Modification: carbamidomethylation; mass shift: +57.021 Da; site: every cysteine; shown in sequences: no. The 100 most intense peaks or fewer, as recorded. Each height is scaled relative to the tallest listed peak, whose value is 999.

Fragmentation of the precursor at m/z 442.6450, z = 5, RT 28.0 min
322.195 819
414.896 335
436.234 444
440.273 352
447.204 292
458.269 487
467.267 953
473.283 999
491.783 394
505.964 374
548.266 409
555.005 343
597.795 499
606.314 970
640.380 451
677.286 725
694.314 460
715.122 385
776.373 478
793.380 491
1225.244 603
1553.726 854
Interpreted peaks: 436.234 y3, 694.314 y5, 793.380 y6, 606.314 y10^2+, 640.380 b11^2+, 505.964 b13^3+, 677.286 y5-17, 597.795 y10-17^2+
Candidate peptides: {"KSQILHKYPALHVEENFR": 0.90}
Modifications: none | Formula: C101H157N29O27 | Calculated monoisotopic mass: 2208.1804 Da | Precursor error: +3.7 ppm | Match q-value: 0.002 | Observed mass: 2208.189 Da | Order not fixed by the main ion series: K1-Y8, P9-L11, N16-R18

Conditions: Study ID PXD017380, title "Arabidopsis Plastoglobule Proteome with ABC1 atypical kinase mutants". Species: Arabidopsis thaliana. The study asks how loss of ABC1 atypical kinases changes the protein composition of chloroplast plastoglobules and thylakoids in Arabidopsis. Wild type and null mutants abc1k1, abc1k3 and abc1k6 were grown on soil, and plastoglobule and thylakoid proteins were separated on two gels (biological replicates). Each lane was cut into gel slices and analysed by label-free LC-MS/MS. For digestion, trypsin was used. Spectra were acquired on Q Exactive.